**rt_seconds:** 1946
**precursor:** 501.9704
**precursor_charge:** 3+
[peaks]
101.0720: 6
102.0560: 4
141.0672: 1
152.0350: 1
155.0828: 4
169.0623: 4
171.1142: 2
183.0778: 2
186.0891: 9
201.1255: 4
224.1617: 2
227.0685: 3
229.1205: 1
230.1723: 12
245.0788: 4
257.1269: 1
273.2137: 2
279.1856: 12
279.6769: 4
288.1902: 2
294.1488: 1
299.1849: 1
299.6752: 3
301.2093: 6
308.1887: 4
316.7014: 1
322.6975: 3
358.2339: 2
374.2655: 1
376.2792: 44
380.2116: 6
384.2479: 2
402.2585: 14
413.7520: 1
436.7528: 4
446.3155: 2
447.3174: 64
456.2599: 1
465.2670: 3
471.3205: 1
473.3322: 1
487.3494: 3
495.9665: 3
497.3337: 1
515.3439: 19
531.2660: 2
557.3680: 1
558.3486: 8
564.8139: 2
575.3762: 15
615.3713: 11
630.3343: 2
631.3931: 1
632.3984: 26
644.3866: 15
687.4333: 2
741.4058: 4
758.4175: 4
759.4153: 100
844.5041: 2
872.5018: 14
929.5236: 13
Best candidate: [TMT6plex]-ATLEDLGQAK[TMT6plex]
P(correct): 99%
Elemental formula: C60[13C]8H116N14[15N]2O21; Mass error: +12.2 ppm; Intensity explained: 87%; Cleavages seen: 9 of 9; Stretches of unproven order: none
Fragment matches: 376.2792 y1+; 447.3174 y2+; 224.1617 y2++; 575.3762 y3+; 288.1902 y3++; 632.3984 y4+; 316.7014 y4++; 301.2093 b1+; 402.2585 b2+; 515.3439 b3+; 644.3866 b4+; 759.4153 b5+; 872.5018 b6+; 929.5236 b7+; 557.3680 y3-H2O+; 558.3486 y3-NH3+; 279.6769 y3-NH3++; 615.3713 y4-NH3+; 308.1887 y4-NH3++; 384.2479 b2-H2O+; 497.3337 b3-H2O+; 741.4058 b5-H2O+; 273.2137 a1+; 374.2655 a2+; 487.3494 a3+; 844.5041 a6+; 495.9665 prec-H2O+++; 171.1142 int(LG); 186.0891 int(GQ); 201.1255 int(DL-CO); 227.0685 int(ED-H2O); 229.1205 int(DL); 245.0788 int(ED); 257.1269 int(GQA); 101.0720 imm. Q; 102.0560 imm. E; 230.1723 intact tag

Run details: A single TMT-labelled proteomics run of an Erwinia sample, apparently testing acquisition settings (Top10 HCD, isolation width 2, stepped collision energy 45, 60 min gradient). Proteins were proteolysed with trypsin. Tandem mass spectra were obtained by HCD.